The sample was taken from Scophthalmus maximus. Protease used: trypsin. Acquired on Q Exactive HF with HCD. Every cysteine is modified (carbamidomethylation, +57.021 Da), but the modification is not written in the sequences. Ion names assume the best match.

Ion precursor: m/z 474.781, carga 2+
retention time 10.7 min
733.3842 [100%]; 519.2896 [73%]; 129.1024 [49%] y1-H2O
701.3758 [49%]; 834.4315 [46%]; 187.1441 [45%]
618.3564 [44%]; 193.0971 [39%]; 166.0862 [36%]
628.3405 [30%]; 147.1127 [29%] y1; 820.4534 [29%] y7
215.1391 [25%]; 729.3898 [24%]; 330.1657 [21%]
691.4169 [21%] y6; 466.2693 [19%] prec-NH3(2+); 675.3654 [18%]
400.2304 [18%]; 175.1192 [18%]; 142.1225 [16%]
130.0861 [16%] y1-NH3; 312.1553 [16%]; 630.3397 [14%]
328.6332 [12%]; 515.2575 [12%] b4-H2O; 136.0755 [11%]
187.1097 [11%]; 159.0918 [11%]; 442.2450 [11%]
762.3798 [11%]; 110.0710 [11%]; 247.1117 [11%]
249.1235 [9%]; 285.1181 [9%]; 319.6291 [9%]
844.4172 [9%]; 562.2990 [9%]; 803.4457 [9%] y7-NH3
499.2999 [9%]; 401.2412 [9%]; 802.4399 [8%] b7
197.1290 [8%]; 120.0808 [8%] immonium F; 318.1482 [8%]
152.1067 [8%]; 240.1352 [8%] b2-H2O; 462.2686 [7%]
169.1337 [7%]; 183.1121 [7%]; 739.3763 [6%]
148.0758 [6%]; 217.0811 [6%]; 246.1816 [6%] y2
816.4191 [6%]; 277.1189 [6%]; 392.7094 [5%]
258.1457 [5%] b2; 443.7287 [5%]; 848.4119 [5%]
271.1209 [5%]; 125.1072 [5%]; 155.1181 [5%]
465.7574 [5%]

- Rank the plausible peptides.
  {"KEFQGLVK": 0.99}
Looks chimeric with: VM[+15.9949]AMVPQR [z=2] - y1 175.1192, b2 247.1117, b3 318.1482, y3 400.2304, y4 499.2999, y5 630.3397, y6 701.3758, y7 848.4119